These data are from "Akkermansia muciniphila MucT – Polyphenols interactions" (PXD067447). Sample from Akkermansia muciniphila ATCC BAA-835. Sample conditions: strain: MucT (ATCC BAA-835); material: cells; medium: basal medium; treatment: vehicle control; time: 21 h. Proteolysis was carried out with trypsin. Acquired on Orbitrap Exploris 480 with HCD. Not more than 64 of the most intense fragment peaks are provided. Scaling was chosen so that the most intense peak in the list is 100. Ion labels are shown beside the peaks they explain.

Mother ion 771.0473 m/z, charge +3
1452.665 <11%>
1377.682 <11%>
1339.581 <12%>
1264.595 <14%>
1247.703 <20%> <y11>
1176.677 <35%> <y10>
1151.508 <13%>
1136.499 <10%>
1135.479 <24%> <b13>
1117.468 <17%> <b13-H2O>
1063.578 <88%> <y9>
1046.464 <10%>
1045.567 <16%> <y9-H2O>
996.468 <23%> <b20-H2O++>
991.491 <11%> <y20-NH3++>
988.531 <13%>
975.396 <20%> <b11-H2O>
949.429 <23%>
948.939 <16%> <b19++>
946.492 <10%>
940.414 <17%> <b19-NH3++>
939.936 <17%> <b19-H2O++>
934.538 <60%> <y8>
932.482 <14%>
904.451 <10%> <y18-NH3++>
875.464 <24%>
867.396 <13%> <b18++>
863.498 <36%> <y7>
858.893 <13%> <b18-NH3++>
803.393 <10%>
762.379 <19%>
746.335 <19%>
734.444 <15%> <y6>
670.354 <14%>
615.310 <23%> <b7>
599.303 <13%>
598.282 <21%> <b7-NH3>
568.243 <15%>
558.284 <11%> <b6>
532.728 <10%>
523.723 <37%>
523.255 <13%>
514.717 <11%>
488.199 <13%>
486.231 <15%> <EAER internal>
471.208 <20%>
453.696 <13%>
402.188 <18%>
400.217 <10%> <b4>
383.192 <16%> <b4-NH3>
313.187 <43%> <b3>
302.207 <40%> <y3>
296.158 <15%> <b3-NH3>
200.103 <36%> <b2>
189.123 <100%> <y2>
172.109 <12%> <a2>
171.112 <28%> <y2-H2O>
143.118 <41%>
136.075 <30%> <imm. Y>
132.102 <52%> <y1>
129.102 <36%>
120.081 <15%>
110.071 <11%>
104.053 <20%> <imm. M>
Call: QAISSAGMGCSAAIEAERYLLGL
Posterior probability: 0.90
Modified residues: none
Chemical formula: C98H163N27O33S2
Monoisotopic mass: 2310.1348 Da
Intensity explained: 65%
Bonds covered: 16 of 22
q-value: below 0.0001
Source protein: Thioredoxin reductase (Amuc_1269, B2URK9)
Organism: Akkermansia muciniphila
Residues the ladder does not order: Q1-A2, S5-A6, M8-A12